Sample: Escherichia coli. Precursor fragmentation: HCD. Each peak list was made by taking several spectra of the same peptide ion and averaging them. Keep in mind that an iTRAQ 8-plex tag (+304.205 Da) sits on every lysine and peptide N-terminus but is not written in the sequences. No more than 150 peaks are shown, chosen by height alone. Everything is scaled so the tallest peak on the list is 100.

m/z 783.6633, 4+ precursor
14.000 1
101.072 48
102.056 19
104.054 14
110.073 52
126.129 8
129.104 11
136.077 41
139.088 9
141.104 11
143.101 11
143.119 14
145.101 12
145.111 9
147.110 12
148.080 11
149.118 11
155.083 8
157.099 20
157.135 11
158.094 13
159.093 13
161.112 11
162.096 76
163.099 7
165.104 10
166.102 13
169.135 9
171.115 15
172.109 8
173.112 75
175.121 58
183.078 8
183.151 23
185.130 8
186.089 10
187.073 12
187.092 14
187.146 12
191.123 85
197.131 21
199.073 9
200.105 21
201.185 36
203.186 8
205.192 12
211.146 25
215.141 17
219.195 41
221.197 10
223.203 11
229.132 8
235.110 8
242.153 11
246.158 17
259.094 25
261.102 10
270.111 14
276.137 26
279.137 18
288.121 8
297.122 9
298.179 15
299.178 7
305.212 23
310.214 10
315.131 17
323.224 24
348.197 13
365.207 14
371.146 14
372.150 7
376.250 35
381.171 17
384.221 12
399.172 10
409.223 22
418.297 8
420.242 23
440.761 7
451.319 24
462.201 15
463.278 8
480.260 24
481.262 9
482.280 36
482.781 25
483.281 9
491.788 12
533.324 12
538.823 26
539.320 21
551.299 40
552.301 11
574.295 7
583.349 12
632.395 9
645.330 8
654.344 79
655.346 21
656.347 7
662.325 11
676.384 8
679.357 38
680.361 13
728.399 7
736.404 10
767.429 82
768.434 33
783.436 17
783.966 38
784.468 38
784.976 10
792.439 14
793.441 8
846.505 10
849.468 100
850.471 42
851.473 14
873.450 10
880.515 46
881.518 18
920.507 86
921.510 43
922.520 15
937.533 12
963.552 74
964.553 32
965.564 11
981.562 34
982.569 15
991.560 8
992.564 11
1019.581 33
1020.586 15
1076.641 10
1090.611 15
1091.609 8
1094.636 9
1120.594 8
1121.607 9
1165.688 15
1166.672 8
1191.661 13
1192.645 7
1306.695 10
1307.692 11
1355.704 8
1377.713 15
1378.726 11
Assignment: AYDLLTLAQGEFQADTAVAGLQAAYAR 99%
Calculated monoisotopic mass: 3130.6242 Da; Intensity explained: 56%; Backbone bonds with an ion: 21 of 26; Protein match: 2,3-bisphosphoglycerate-independent phosphoglycerate mutase (gpmI, P37689); Location: 203-229; Order not shown by the fragments: Y2-D3, Q9-Q13
What each peak is:
175.121 → y(1)
246.158 → y(2)
409.223 → y(3)
480.260 → y(4)
551.299 → y(5)
679.357 → y(6)
792.439 → y(7)
849.468 → y(8)
920.507 → y(9)
1019.581 → y(10)
1090.611 → y(11)
1191.661 → y(12)
1306.695 → y(13)
1377.713 → y(14)
376.250 → b(1)
654.344 → b(3)
767.429 → b(4)
880.515 → b(5)
981.562 → b(6)
1094.636 → b(7)
1165.688 → b(8)
158.094 → y(1)-NH3
229.132 → y(2)-NH3
662.325 → y(6)-NH3
645.330 → y(13)-NH3++
963.552 → b(6)-H2O
1076.641 → b(7)-H2O
143.119 → AV-CO internal
157.135 → LA-CO internal
171.115 → AV internal
172.109 → AQ-CO internal
185.130 → LA internal
186.089 → QG internal
187.073 → GE internal
187.146 → LT-CO internal
197.131 → LT-H2O internal
200.105 → AQ internal
215.141 → LT internal
235.110 → AY internal
242.153 → LQ internal
270.111 → ADT-H2O internal
276.137 → FQ internal
288.121 → ADT internal
297.122 → QGE-H2O internal
299.178 → GLQ internal
315.131 → QGE internal
384.221 → LQAA internal
462.201 → QGEF internal
101.072 → imm Q
102.056 → imm E
136.077 → imm Y
305.212 → tag ion
481.262 → y(4) isotope
552.301 → y(5) isotope
655.346 → b(3) isotope
656.347 → b(3) 2nd isotope
680.361 → y(6) isotope
768.434 → b(4) isotope
793.441 → y(7) isotope
850.471 → y(8) isotope
851.473 → y(8) 2nd isotope
881.518 → b(5) isotope
921.510 → y(9) isotope
922.520 → y(9) 2nd isotope
964.553 → b(6)-H2O isotope
965.564 → b(6)-H2O 2nd isotope
982.569 → b(6) isotope
1020.586 → y(10) isotope
1091.609 → y(11) isotope
1166.672 → b(8) isotope
1192.645 → y(12) isotope
1307.692 → y(13) isotope
1378.726 → y(14) isotope